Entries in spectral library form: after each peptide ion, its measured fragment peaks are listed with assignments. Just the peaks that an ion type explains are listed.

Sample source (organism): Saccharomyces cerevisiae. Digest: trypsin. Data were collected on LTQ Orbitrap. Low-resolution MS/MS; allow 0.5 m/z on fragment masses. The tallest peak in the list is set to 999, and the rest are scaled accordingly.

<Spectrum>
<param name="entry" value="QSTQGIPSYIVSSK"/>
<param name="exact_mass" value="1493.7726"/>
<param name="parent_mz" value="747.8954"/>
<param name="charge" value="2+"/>
<Mz>420.23 485.16 486.35 597.37 598.29 615.24 694.39 712.32 738.83 880.47 881.46 993.47 1050.39 1178.59 1279.54</Mz>
<intensity>21 151 25 63 106 57 26 45 999 748 75 29 98 20 27</intensity>
<annotation>"y4" "b5-NH3" "b5-NH3 13C" "b6-H2O" "b6-NH3" "b6" "b7-H2O" "b7" "precursor-H2O++" "y8" "y8 13C" "y9" "y10" "y11" "y12"</annotation>
</Spectrum>
Assignment confidence: very high, 99%